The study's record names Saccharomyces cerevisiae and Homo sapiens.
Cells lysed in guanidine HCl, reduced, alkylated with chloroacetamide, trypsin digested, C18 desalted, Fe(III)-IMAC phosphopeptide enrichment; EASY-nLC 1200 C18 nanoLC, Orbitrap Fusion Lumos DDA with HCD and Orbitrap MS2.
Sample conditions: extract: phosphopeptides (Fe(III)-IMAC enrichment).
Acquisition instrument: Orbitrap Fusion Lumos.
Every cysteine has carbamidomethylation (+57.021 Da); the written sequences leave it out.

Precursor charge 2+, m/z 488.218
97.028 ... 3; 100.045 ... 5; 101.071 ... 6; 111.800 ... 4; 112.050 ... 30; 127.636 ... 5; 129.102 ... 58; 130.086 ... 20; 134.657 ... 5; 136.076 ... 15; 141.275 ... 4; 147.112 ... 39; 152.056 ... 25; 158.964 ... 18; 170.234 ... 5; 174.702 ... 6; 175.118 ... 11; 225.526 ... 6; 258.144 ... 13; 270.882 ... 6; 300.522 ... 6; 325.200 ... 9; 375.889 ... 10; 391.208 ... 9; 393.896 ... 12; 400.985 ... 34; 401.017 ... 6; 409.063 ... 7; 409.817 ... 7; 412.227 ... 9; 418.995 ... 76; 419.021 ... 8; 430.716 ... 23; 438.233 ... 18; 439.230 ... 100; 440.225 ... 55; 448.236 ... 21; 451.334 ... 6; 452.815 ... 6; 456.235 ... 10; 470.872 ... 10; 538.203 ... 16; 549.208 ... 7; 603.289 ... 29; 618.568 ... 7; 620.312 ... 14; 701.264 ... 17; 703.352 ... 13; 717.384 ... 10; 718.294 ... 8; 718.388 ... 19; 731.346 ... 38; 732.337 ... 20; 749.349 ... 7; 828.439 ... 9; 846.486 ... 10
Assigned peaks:
m/z 101.071: immonium Q
m/z 129.102: y1-H2O
m/z 130.086: y1-NH3
m/z 136.076: immonium Y
m/z 147.112: y1
m/z 258.144: y2-NH3
m/z 325.200: b3-H3PO4
m/z 438.233: y3
m/z 439.230: prec-H3PO4(2+)
m/z 440.225: b4-H3PO4
m/z 538.203: b4
m/z 603.289: b5-H3PO4
m/z 701.264: b5
m/z 731.346: b6-H3PO4
m/z 732.337: b6-H3PO4 isotope
Rank 1: RVS[+79.9663]DYQK
Chance of being right: 99%
Alternatives: none in contention
Modified residues: phosphorylation on S3
Monoisotopic mass: 974.4223 Da
Bonds covered: 3 of 6
Residues the ladder does not order: R1-D4